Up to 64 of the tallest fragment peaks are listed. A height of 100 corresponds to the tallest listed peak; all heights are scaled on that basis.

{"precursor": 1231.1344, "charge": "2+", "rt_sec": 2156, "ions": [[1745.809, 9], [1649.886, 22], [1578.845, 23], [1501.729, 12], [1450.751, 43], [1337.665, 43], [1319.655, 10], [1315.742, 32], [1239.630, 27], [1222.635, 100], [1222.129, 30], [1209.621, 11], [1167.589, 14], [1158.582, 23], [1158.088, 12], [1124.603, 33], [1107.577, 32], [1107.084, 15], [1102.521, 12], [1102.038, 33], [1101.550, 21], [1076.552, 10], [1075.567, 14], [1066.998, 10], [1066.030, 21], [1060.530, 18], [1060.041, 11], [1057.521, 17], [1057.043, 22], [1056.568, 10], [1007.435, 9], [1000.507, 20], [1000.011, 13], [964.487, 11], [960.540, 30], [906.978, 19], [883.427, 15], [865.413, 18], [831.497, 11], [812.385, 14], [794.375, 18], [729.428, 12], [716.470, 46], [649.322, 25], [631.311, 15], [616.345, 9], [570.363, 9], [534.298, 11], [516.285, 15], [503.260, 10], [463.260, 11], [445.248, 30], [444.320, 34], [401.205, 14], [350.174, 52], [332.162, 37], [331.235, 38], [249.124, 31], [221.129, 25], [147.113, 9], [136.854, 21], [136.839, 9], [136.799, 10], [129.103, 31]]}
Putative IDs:
1. TFTIADYAKLDFDEDSGKIALK [99%]
Mods: none
Molecular formula: C112H173N25O37
Calculated monoisotopic mass: 2460.2424 Da
Protein match: S-layer protein (slp, Q6M088)
Protein positions: 430-451
Protein's organism: Methanococcus maripaludis
Observed mass: 2460.254 Da
Peak identities: 147.11 is y1, 331.24 is y3, 444.32 is y4, 716.47 is y7, 831.50 is y8, 960.54 is y9, 1075.57 is y10, 1222.64 is y11, 1337.67 is y12, 1450.75 is y13, 1578.85 is y14, 1649.89 is y15, 906.98 is y16^2, 964.49 is y17^2, 1000.01 is y18^2, 1107.08 is y20^2, 249.12 is b2, 350.17 is b3, 463.26 is b4, 534.30 is b5, 649.32 is b6, 812.39 is b7, 883.43 is b8, 1124.60 is b10, 1239.63 is b11, 1501.73 is b13, 1745.81 is b15, 1066.03 is b19^2, 1101.55 is b20^2, 1158.09 is b21^2, 129.10 is y1-H2O, 1319.66 is y12-H2O, 332.16 is b3-H2O, 445.25 is b4-H2O, 516.29 is b5-H2O, 631.31 is b6-H2O, 794.38 is b7-H2O, 865.41 is b8-H2O, 1107.58 is b10-NH3, 221.13 is a2, 1222.13 is precursor-H2O^2, 401.21 is int. TIAD, 1000.51 is y18^2 iso1, 1158.58 is b21^2 iso1

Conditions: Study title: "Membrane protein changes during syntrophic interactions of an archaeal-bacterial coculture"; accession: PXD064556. Species in the dataset: Nitratidesulfovibrio vulgaris str. Hildenborough and Methanococcus maripaludis S2. Sample details: material: whole cells; medium: CCMA medium, anaerobic, 37 °C; time: stationary phase. The digestion used trypsin. The mass spectrometer used was Orbitrap Exploris 480, with HCD as the fragmentation method.